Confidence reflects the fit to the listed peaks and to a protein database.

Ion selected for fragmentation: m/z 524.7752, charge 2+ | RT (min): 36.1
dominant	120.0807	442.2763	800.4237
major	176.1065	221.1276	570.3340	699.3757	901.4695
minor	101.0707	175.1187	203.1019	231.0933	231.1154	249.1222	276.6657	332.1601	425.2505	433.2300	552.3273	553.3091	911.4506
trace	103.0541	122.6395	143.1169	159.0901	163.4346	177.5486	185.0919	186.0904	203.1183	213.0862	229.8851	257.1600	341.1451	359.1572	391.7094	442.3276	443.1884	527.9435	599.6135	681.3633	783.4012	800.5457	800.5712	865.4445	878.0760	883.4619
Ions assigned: 175.1187 is y1; 442.2763 is y4; 570.3340 is y5; 699.3757 is y6; 800.4237 is y7; 901.4695 is y8; 249.1222 is b2; 257.1600 is y2-NH3; 425.2505 is y4-NH3; 553.3091 is y5-NH3; 681.3633 is y6-H2O; 783.4012 is y7-NH3; 391.7094 is y7-H2O++; 883.4619 is y8-H2O; 231.1154 is b2-H2O; 332.1601 is b3-H2O; 221.1276 is a2; 185.0919 is internal TT-H2O; 203.1019 is internal TT; 341.1451 is internal TEQ-H2O; 359.1572 is internal TEQ; 101.0707 is Imm-Q; 120.0807 is Imm-F
Peptide call: FTTEQPAVR
Match probability: 0.99
Alternative assignments: none
Precursor mass error: +0.9 ppm
Cleavages seen: 6 of 8
Organism: Blautia producta
Precursor neutral mass: 1047.536 Da

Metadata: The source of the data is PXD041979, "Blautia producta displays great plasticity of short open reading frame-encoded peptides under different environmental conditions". Species: Blautia producta ATCC 27340 = DSM 2950. Recorded for this sample: strain: DSM 2950; genome: CP039126; material: cells; time: exponential phase; medium: YCFA; extract: low-molecular-weight fraction, basic depletion (ACN/TEAB). Protease used: trypsin. Which fragmentation method? HCD.